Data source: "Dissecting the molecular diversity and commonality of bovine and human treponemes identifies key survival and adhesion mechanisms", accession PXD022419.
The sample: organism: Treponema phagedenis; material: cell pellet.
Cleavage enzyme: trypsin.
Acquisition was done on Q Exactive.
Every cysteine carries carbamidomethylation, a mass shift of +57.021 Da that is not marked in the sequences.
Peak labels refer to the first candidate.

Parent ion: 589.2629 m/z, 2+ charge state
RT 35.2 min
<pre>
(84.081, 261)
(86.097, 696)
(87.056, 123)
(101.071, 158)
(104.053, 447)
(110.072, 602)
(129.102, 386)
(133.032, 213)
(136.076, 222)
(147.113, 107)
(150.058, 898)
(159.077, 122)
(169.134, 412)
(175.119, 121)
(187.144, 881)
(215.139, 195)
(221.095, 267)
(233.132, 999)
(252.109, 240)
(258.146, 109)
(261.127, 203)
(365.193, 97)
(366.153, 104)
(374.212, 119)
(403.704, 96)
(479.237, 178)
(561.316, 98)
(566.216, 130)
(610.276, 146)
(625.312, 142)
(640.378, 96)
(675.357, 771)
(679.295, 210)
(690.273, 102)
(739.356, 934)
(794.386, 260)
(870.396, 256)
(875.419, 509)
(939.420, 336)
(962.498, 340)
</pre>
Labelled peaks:
imm(L/I): 86.097
imm(N): 87.056
imm(M): 104.053
imm(H): 110.072
y1: 150.058
internal SA: 159.077
y2: 221.095
a2: 233.132
internal NH: 252.109
b2: 261.127
internal INH: 365.193
internal NHN: 366.153
b3: 374.212
internal INHN: 479.237
b5-CH4SO: 561.316
b5: 625.312
b6-CH4SO: 675.357
y6: 690.273
b6: 739.356
b7: 870.396
b8-H2O: 939.420
Possible peptides:
* M(ox)IINHNMSAM, probability 99%
Mods: oxidation on M1 | Formula: C47H80N14O15S3 | Precursor mass error: +1.9 ppm | Backbone bonds with an ion: 8 of 9 | Observed mass: 1176.511 Da | Peptide ends: one end was not made by the enzyme | Order taken from the database: M1-I2